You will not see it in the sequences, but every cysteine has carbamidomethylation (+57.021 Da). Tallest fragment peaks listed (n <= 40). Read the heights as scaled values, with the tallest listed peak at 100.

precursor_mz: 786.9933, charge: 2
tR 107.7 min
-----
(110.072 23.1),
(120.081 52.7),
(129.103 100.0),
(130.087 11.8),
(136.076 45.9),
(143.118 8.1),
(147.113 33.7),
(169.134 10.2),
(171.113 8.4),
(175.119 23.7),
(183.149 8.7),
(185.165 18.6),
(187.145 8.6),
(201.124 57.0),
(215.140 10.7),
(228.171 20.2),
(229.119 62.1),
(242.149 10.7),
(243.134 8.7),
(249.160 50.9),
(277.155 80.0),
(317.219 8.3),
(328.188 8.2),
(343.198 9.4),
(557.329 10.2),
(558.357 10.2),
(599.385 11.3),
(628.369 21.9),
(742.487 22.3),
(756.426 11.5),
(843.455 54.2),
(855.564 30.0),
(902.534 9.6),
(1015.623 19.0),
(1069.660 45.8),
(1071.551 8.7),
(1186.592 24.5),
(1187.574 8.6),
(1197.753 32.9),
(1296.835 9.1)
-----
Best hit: IYVKDVLALLQAVK
Estimated probability: 99%
PTMs: none | Monoisotopic mass: 1571.9651 Da | Precursor mass error: +4.4 ppm | Explained intensity: 58% | From protein: Phosphoribosylformylglycinamidine cyclo-ligase (purM, Q1D8V5) | Position in protein: 227-240 | Neutral mass: 1571.972 Da | Stretches of unproven order: I1-Y2, D5-V6, L10-Q11, A12-V13
Fragment assignments: y1-H2O 129.103, y1-NH3 130.087, immonium Y 136.076, internal-AV-CO 143.118, y1 147.113, internal-AV 171.113, y2-H2O 228.171, internal-LQ 242.149, a2 249.160, b2 277.155, y3 317.219, internal-DVL 328.188, internal-VKD 343.198, y5 558.357, y11++ 599.385, y7 742.487, y8 855.564, b8 902.534, b9 1015.623, y10 1069.660, y11 1197.753, y12 1296.835

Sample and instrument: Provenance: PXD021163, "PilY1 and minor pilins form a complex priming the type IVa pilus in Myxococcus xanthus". In terms of species, the sample is from Myxococcus xanthus DK 1622. Conditions of this sample: strain: DK1622 derivative. Digestion of the proteins employed trypsin. Instrument: Q Exactive.